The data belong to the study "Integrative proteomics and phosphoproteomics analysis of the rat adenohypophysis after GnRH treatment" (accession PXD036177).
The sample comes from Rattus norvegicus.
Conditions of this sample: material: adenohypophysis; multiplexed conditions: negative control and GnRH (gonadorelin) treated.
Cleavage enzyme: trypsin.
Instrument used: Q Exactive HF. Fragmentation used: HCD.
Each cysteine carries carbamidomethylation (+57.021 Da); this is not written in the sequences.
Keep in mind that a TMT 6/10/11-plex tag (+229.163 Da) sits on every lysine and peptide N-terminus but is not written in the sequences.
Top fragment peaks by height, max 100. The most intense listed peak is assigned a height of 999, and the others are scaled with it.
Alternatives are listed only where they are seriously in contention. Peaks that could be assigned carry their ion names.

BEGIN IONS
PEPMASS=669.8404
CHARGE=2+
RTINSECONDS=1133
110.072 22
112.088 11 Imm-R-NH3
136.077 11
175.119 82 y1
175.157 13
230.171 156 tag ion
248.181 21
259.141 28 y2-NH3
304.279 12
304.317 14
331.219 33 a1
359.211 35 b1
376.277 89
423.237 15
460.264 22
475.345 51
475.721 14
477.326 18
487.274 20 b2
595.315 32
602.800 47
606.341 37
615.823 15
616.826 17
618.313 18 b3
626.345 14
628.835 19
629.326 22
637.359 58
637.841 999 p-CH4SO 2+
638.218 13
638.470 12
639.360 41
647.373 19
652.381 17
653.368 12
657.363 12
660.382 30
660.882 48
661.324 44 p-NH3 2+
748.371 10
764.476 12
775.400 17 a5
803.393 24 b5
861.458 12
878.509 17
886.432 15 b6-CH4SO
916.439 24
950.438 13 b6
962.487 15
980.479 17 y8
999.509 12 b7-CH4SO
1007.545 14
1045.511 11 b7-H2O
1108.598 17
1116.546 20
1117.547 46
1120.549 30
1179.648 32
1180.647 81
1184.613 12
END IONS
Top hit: EQMGQM[Oxidation]LTR - 90%
PTMs: oxidation on M6
Molecular formula: C51[13C]4H96N15[15N]O18S2
Precursor error: +2.1 ppm
Intensity explained: 58%
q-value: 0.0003
Protein: Glutamine-rich 1 (Qrich1, A0A8I6AW46)
Position in protein: 749-757
Protein's organism: Rattus norvegicus
Measured neutral mass: 1337.666 Da
Order not shown by the fragments: G4-Q5, L7-T8